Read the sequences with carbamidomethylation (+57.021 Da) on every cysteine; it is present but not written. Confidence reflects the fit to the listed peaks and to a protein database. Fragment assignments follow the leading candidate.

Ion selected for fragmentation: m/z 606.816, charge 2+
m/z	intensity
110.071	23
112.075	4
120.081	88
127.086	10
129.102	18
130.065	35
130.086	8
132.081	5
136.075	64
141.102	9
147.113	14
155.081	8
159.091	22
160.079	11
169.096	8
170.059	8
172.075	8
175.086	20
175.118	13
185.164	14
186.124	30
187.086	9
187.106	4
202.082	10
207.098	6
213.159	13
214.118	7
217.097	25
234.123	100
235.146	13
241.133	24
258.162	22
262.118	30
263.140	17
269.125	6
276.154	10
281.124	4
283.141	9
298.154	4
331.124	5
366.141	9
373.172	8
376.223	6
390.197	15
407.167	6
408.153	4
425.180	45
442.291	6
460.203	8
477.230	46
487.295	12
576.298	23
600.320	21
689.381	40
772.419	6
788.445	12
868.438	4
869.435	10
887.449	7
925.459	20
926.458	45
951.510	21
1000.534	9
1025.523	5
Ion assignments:
120.08	F immonium
129.10	y1-H2O
130.09	y1-NH3
136.08	Y immonium
147.11	y1
169.10	int VS-H2O
185.16	int VL-CO
187.11	int VS
202.08	int SN
213.16	int VL
234.12	a2
235.15	int YV-CO
262.12	b2
263.14	int YV
276.15	y2
331.12	int SNE
373.17	y3-NH3
376.22	int YVL
390.20	y3
407.17	b3-H2O
408.15	b3-NH3
425.18	b3
460.20	y4-NH3
477.23	y4
576.30	y5
689.38	y6
788.45	y7
951.51	y8
ID: NFYVLVSNEK
Confidence: 99%
Other candidates: -
PTMs: none
Share of listed intensity explained: 58%
Bonds covered: 8 of 9
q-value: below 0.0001
Protein match: Uncharacterized protein (HMPREF9195_00522, A0AA87NUL4)
Position in protein: 539-548
Residues the ladder does not order: N1-F2
Probably co-isolated: NVIDGIDGAAIR, charge 2, m/z 607.33; its peaks: y1 175.12, b2 214.12, y5 487.30, y9 887.45, b10 926.46, y10 1000.53

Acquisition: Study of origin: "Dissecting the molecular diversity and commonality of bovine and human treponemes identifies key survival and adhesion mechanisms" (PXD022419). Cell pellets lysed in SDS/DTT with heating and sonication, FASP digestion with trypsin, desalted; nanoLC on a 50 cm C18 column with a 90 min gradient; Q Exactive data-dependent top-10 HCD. Sample conditions: material: cell pellet. Cleaved with trypsin. Source instrument: Q Exactive.